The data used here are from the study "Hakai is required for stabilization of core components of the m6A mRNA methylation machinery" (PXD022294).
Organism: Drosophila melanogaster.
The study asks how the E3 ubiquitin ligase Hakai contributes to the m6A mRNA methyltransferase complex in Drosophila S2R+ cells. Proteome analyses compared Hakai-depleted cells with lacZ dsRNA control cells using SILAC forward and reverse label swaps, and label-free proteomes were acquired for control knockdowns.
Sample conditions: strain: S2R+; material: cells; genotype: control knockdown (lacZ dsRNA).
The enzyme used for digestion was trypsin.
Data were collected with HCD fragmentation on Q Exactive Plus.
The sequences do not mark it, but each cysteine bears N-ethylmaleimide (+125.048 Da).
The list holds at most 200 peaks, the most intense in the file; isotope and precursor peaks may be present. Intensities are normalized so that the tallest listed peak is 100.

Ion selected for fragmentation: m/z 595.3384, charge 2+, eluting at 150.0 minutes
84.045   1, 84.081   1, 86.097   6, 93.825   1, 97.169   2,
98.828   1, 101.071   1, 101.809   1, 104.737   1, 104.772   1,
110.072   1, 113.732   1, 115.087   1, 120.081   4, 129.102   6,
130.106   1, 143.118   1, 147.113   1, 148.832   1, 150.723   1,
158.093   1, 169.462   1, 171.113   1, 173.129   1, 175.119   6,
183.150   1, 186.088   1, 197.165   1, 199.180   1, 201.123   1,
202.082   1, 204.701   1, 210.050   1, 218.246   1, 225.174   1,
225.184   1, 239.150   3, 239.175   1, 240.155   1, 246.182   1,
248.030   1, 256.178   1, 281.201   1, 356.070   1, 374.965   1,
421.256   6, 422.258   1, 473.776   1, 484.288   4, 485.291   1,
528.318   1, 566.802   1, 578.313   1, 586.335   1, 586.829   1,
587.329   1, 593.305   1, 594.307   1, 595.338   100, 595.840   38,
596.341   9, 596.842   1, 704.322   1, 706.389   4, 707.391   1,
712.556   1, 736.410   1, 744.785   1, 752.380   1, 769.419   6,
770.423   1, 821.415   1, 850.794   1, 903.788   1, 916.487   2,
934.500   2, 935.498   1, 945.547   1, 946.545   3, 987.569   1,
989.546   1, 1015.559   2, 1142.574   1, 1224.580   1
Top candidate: VRIDLGDFVR
Confidence in the match: 99%
Alternative assignments: none
Modifications: none | Molecular formula: C53H88N16O15 | Error: +0.6 ppm | Bonds covered: 7 of 9 | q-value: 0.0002 | Precursor neutral mass: 1188.662 Da
Peak annotations: 175.12 is y1, 421.26 is y3, 593.31 is y5, 706.39 is y6, 821.42 is y7, 934.50 is y8, 256.18 is b2, 484.29 is b4, 769.42 is b7, 916.49 is b8, 1015.56 is b9, 158.09 is y1-NH3, 239.15 is b2-NH3, 987.57 is a9, 586.34 is p-H2O++, 586.83 is p-NH3++, 595.34 is p++, 143.12 is internal LG-CO, 171.11 is internal LG, 86.10 is immonium L/I, 120.08 is immonium F, 240.16 is b2-NH3 M+1, 422.26 is y3 M+1, 485.29 is b4 M+1, 587.33 is p-NH3++ M+1, 595.84 is p++ M+1, 596.34 is p++ M+2, 596.84 is p++ M+3, 707.39 is y6 M+1, 770.42 is b7 M+1, 935.50 is y8 M+1